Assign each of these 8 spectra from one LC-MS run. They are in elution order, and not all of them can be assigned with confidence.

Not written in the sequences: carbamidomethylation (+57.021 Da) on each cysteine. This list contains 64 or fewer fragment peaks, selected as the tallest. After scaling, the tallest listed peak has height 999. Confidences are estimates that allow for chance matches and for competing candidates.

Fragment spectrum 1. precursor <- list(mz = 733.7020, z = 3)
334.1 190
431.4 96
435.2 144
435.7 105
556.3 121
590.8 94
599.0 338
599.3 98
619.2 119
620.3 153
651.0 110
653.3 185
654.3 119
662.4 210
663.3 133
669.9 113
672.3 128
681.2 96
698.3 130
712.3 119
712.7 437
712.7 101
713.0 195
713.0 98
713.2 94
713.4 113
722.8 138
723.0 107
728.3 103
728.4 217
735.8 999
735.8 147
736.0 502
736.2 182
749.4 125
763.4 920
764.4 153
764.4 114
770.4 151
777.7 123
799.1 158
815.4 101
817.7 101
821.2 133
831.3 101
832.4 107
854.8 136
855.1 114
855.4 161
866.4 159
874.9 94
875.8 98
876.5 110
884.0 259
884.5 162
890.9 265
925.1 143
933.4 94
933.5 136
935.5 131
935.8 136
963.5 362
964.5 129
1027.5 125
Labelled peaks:
| m/z | ion |
|---|---|
| 334.1 | b_3 |
| 620.3 | y_10++ |
| 662.4 | y_5 or b_12++ |
| 763.4 | y_6 |
| 764.4 | y_6 M+1 |
| 855.4 | y_14++ |
| 876.5 | y_7 |
| 884.0 | y_15++ |
| 933.5 | y_16++ |
| 963.5 | y_8 |
| 964.5 | y_8 M+1 |
Shortlist: {"GEM[Oxidation]VGHYLGEFSITYRPVK": 0.99}

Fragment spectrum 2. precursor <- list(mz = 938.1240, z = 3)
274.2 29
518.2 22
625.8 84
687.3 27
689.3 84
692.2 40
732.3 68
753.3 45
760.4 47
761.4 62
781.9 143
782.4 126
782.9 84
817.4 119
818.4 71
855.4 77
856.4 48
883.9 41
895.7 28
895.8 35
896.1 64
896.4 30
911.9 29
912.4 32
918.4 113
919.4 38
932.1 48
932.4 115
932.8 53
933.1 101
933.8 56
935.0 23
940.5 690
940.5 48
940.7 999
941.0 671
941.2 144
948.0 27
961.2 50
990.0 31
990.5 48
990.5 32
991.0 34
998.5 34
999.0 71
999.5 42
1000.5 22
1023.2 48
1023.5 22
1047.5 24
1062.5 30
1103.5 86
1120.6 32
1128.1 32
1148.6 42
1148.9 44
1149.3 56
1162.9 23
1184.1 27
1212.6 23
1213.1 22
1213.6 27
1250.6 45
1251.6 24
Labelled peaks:
| m/z | ion |
|---|---|
| 518.2 | y_4 |
| 625.8 | y_12++ |
| 687.3 | b_7 |
| 689.3 | y_6 |
| 732.3 | b_13++ |
| 760.4 | y_7 |
| 781.9 | b_14++ |
| 817.4 | y_8 |
| 818.4 | y_8 M+1 |
| 883.9 | b_16++ |
| 911.9 | y_17++ |
| 918.4 | y_9 |
| 919.4 | y_9 M+1 |
| 932.4 | parent-H2O+++ |
| 948.0 | b_17++ |
| 990.5 | b_9 |
| 998.5 | b_18++ |
| 1062.5 | b_20++ |
| 1103.5 | y_11 |
| 1184.1 | y_21++ |
| 1212.6 | y_22++ |
| 1250.6 | y_12 |
| 1251.6 | y_12 M+1 |
Shortlist: {"AGPYGQIFRPDNFVFGQTGAGNNWAK": 0.99}

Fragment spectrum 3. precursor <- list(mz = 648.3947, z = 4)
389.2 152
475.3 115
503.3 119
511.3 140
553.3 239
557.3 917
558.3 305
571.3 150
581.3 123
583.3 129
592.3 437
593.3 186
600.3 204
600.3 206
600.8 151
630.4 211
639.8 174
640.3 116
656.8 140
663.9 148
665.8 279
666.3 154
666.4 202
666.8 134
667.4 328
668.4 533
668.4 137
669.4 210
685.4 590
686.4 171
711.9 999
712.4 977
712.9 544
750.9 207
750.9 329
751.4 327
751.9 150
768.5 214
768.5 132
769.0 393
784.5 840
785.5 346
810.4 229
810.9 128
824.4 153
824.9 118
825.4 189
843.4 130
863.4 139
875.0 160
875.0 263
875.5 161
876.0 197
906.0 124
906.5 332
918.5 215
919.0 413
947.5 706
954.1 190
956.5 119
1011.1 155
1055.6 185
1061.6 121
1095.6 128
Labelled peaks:
| m/z | ion |
|---|---|
| 389.2 | y_2 |
| 553.3 | b_6-H2O |
| 571.3 | b_6 |
| 630.4 | y_4 |
| 666.4 | b_7-H2O |
| 711.9 | y_11++ |
| 769.0 | y_12++ |
| 810.9 | b_17++ |
| 875.0 | y_15++ or b_18++ |
| 919.0 | y_16++ |
| 954.1 | y_17++ |
| 956.5 | b_11 |
| 1055.6 | b_12 |
Shortlist: {"LLSGVTIASGGVLPNIQQVLLKK[GG]K": 0.65, "LLSGVTIASGGVLPNIQQVLLK[GG]KK": 0.25}
Positional isomers that this scan does not fully resolve.

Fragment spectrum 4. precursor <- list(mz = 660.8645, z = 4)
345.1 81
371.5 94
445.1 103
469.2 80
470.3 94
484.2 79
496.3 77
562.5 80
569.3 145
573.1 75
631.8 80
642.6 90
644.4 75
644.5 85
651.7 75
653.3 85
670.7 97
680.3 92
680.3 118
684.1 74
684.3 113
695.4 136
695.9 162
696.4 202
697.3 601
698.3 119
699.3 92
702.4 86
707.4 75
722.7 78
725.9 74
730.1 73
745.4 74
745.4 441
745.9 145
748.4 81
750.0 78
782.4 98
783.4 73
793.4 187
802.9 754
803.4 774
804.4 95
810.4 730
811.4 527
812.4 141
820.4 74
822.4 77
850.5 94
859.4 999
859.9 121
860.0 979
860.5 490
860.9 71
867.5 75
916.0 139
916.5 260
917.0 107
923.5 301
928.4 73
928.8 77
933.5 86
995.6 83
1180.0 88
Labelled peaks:
| m/z | ion |
|---|---|
| 569.3 | y_5 |
| 653.3 | b_18+++ |
| 680.3 | b_6-NH3 |
| 684.3 | y_6 |
| 696.4 | y_13++ |
| 697.3 | b_6 |
| 698.3 | b_6 M+1 |
| 745.4 | y_14++ |
| 782.4 | a_7 |
| 793.4 | b_7-NH3 |
| 803.4 | y_15++ |
| 810.4 | b_7 |
| 850.5 | y_16-H2O++ |
| 859.4 | y_16++ |
| 916.5 | y_17++ |
| 923.5 | b_8 |
| 928.8 | b_17++ |
Shortlist: {"DLKPENLLLDVGGHIKITDFGFAK": 0.99}

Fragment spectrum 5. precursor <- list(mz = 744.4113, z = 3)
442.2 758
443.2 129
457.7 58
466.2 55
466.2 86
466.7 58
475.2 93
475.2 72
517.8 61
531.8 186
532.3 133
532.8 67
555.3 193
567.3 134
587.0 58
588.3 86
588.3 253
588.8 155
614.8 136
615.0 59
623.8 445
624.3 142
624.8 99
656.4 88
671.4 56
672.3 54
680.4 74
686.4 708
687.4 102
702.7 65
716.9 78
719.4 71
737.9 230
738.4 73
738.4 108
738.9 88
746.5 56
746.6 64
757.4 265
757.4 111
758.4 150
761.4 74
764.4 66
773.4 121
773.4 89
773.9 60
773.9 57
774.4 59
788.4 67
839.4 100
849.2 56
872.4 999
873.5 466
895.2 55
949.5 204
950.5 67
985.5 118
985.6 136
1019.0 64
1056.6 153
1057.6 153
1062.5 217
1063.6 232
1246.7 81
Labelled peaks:
| m/z | ion |
|---|---|
| 442.2 | y_4 |
| 443.2 | y_4 M+1 |
| 475.2 | b_9++ |
| 531.8 | b_10++ |
| 555.3 | y_5 |
| 588.3 | b_11++ |
| 614.8 | b_12-H2O++ |
| 623.8 | b_12++ |
| 671.4 | b_13-H2O++ |
| 680.4 | b_13++ |
| 686.4 | y_6 |
| 687.4 | y_6 M+1 |
| 737.9 | b_14++ |
| 757.4 | y_7 |
| 764.4 | b_15-H2O++ |
| 773.4 | b_7-H2O or b_15++ |
| 839.4 | b_16++ |
| 872.4 | y_8 |
| 873.5 | y_8 M+1 |
| 949.5 | b_9 |
| 950.5 | b_9 M+1 |
| 985.6 | y_9 |
| 1056.6 | y_10 |
| 1062.5 | b_10 |
| 1063.6 | y_20-H2O++ |
| 1246.7 | b_12 |
Shortlist: {"SVHEPLQTGLIAIDAMIPIGR": 0.90}

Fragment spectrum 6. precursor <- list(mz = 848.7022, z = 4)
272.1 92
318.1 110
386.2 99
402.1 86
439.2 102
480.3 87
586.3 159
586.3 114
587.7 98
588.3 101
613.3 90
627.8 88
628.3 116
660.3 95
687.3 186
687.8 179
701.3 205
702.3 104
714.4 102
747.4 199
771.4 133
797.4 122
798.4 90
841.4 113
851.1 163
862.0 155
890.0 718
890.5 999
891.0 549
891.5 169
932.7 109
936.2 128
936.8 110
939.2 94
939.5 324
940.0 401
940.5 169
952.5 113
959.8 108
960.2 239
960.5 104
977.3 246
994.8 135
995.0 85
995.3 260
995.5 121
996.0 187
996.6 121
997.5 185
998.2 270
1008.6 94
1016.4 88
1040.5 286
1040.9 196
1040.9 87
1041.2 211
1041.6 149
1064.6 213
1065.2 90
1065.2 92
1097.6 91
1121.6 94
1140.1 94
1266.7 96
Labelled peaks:
| m/z | ion |
|---|---|
| 386.2 | b_8++ |
| 402.1 | b_4 |
| 586.3 | b_6 |
| 627.8 | b_13++ |
| 701.3 | b_14++ |
| 771.4 | b_8 |
| 862.0 | y_16++ |
| 890.5 | y_17++ |
| 940.0 | y_18++ |
Shortlist: {"NSAELAGKPDVDGFLVGGASLKPEFLDIVAAYK": 0.90}

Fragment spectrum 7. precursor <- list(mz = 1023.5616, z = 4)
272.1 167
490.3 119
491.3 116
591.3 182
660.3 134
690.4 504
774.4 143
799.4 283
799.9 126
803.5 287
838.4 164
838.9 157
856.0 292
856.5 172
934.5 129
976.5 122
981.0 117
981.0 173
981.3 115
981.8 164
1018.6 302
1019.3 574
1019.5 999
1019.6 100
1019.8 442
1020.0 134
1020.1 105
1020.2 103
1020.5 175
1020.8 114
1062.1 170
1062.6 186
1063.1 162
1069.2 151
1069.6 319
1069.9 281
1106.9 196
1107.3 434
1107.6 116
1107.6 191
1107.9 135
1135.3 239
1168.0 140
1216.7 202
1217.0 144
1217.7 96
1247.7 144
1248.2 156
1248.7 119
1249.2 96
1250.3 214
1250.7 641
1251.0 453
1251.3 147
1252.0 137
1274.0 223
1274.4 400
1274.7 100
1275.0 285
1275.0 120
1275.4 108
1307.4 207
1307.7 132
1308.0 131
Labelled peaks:
| m/z | ion |
|---|---|
| 272.1 | b_3 |
| 490.3 | y_4 |
| 591.3 | y_5 |
| 660.3 | b_7 |
| 690.4 | y_6 |
| 799.4 | b_16++ |
| 803.5 | y_7 |
| 838.4 | y_16++ |
| 856.0 | b_17++ |
| 976.5 | b_19-H2O++ |
| 1018.6 | y_9 |
| 1019.3 | parent-H2O++++ |
| 1062.1 | y_20++ |
| 1069.6 | y_30+++ |
| 1107.3 | y_31+++ |
| 1247.7 | y_23++ |
| 1250.7 | y_35+++ |
| 1274.4 | y_36+++ |
Shortlist: {"TAVATDTILNQKGQGVICVYVAIGQKASSVSQIVTTLEK": 0.90}

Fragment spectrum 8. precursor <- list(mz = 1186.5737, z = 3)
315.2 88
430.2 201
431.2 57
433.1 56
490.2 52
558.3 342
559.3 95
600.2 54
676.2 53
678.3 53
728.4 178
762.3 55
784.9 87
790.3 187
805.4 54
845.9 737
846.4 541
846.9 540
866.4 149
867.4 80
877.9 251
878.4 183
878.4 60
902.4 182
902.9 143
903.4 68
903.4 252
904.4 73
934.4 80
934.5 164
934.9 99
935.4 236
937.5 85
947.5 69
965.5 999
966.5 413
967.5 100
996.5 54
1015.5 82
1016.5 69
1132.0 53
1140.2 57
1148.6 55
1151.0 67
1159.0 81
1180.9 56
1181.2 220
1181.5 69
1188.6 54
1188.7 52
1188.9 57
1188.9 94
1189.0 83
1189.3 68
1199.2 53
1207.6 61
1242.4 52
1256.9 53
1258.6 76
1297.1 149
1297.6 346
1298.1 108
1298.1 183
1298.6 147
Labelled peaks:
| m/z | ion |
|---|---|
| 315.2 | y_3 |
| 430.2 | y_4 |
| 431.2 | y_4 M+1 |
| 558.3 | y_6 |
| 559.3 | y_6 M+1 |
| 728.4 | y_8 |
| 784.9 | b_14++ |
| 845.9 | y_17++ |
| 866.4 | b_8 |
| 867.4 | b_8 M+1 |
| 877.9 | b_16++ |
| 902.4 | y_18++ |
| 934.5 | b_17++ |
| 937.5 | a_9 |
| 947.5 | b_9-H2O |
| 965.5 | b_9 |
| 966.5 | b_9 M+1 |
| 1015.5 | y_11 |
| 1258.6 | y_13 |
| 1297.1 | y_25++ |
Shortlist: {"WLGGFTGFVPEYLTGELPGDYGWDTAGLGADPAK": 0.90}

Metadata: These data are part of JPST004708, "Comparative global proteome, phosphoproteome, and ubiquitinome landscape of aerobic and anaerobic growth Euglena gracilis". Sample source (organism): Euglena gracilis. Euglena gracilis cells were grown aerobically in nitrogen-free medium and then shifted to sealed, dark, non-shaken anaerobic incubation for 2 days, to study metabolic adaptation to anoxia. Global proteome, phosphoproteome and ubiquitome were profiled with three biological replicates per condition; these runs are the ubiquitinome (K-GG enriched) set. Sample details: strain: NIES-48; material: cells; treatment: anaerobic (sealed, dark, no shaking, 2 days); medium: nitrogen-free modified Cramer-Myers medium pH 3.5; extract: K-epsilon-GG ubiquitin remnant peptide enrichment; method: timsTOF HT, 60 min gradient, DDA. Enzymatic digestion was performed using trypsin. Fragment masses are of low resolution, good to about 0.5 m/z.